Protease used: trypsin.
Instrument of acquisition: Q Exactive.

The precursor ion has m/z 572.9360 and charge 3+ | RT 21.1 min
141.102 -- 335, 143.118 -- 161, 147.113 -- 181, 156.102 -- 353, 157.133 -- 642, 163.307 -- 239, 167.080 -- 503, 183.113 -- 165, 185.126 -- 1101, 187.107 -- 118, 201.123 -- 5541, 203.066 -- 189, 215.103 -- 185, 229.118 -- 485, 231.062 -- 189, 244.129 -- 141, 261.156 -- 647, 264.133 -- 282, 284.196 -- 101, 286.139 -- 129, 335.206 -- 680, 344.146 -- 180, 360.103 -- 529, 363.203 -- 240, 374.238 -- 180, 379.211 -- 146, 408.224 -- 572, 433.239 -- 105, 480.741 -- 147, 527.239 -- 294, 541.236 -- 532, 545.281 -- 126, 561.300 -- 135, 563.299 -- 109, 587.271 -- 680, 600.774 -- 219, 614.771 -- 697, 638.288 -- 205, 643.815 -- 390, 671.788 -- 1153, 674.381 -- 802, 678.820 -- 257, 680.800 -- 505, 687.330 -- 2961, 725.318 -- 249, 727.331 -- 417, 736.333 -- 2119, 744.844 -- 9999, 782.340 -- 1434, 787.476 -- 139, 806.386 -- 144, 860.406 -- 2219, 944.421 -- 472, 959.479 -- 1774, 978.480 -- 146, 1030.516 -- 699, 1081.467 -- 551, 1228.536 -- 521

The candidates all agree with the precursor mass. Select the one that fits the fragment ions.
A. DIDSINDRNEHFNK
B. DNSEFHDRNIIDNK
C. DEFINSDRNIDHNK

A = DIDSINDRNEHFNK. The b and y ion matches total 10 for A, 4 for B and 2 for C.

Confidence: 0.99
Peaks accounted for: y1 = 147.113; a2 = 201.123; int DS = 203.066; b2 = 229.118; y2-17 = 244.129; y2 = 261.156; b3 = 344.146; y3 = 408.224; y4 = 545.281; y9(2+) = 587.271; y10(2+) = 643.815; y11-17(2+) = 678.820; y11(2+) = 687.330; y12-17(2+) = 736.333; y12(2+) = 744.844
Probably mixed in: IAVDGGEQNLK/2 at m/z 572.30, with b2 = 185.126; b3 = 284.196; y3 = 374.238; y8 = 860.406; y9 = 959.479; y10 = 1030.516